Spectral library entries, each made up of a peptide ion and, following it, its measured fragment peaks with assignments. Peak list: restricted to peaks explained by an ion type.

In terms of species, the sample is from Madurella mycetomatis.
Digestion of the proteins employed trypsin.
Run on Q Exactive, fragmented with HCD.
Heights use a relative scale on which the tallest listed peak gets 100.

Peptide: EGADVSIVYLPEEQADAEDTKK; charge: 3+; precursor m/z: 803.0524
147.112		10 [y1+];
169.060		9 [b2-H2O+];
173.129		17 [SI-CO internal];
185.165		12 [IV-CO internal];
187.071		21 [b2+];
187.107		16 [VS internal];
199.107		24 [PE-CO internal];
201.123		40 [SI internal];
213.159		15 [IV internal];
227.102		31 [PE internal];
235.144		24 [VY-CO internal];
240.098		21 [b3-H2O+];
244.093		13 [GAD internal];
263.139		28 [VY internal];
275.207		9 [y2+];
282.182		13 [VSI-H2O internal];
300.192		49 [VSI internal];
316.112		10 [DAE internal];
355.125		51 [b4-H2O+];
356.143		24 [PEE internal];
373.134		14 [b4+];
376.258		12 [y3+];
463.256		16 [SIVY internal];
472.204		10 [b5+];
484.203		12 [PEEQ internal];
491.281		11 [y4+];
541.220		16 [b6-H2O+];
555.239		20 [PEEQA internal];
620.324		10 [y5+];
680.813		38 [y12++];
691.362		33 [y6+];
806.385		24 [y7+];
877.425		23 [y8+];
988.451		11 [y9-NH3+];
1134.525		19 [y10+];
1263.573		9 [y11+];
1342.605		16 [y12-H2O+];
1360.621		100 [y12+]
ID confidence: 0.99

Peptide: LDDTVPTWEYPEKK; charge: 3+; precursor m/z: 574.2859
147.113		13 [y1+];
159.092		51 [imm. W];
171.113		22 [PT-CO internal];
181.098		9 [PT-H2O internal];
189.087		10 [DT-CO internal];
199.071		17 [DT-H2O internal];
199.108		27 [PT internal];
201.123		40 [a2+];
203.066		9 [DD-CO internal];
217.082		22 [DT internal];
227.102		30 [PE internal];
229.118		35 [b2+];
231.061		32 [DD internal];
260.139		8 [TW-CO internal];
275.207		41 [y2+];
288.135		11 [TW internal];
314.098		69 [DDT-H2O internal];
332.109		42 [DDT internal];
344.143		11 [b3+];
355.197		47 [PEK internal];
385.184		11 [PTW internal];
390.167		8 [EYP internal];
404.250		8 [y3+];
427.182		12 [b4-H2O+];
483.293		8 [y4-H2O+];
501.303		100 [y4+];
514.228		28 [PTWE internal];
518.260		13 [YPEK internal];
526.249		8 [b5-H2O+];
589.297		14 [y9++];
646.355		8 [y5-H2O+];
664.366		49 [y5+];
677.288		12 [PTWEY internal];
775.396		8 [y6-H2O+];
793.406		27 [y6+];
979.484		30 [y7+];
1080.537		22 [y8+];
1159.575		9 [y9-H2O+];
1177.589		60 [y9+]
ID confidence: 0.99

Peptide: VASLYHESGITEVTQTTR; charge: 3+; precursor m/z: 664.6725
143.118		22 [a2+];
158.093		6 [y1-NH3+];
171.113		20 [b2+];
173.129		14 [SL-CO internal];
175.119		24 [y1+];
201.123		11 [SL internal];
203.103		19 [TT internal];
213.087		12 [TE-H2O internal];
230.114		14 [TQ internal];
231.097		17 [TE internal];
239.114		6 [HE-CO internal];
240.134		7 [b3-H2O+];
249.099		6 [HE-H2O internal];
258.145		13 [b3+];
267.108		18 [HE internal];
273.136		6 [YH-CO internal];
276.167		9 [y2+];
301.130		11 [YH internal];
330.166		6 [TEV internal];
360.187		9 [y3-NH3+];
377.214		22 [y3+];
411.165		6 [HESG internal];
430.175		14 [YHE internal];
488.245		12 [y4-NH3+];
505.275		26 [y4+];
606.319		100 [y5+];
643.354		8 [a6+];
671.353		11 [b6+];
705.389		50 [y6+];
800.394		17 [b7+];
834.435		31 [y7+];
887.428		7 [b8+];
935.475		29 [y8+];
944.444		22 [b9+];
1140.566		12 [b11-H2O+];
1192.611		19 [y11+];
1321.670		14 [y12+]
ID confidence: 0.99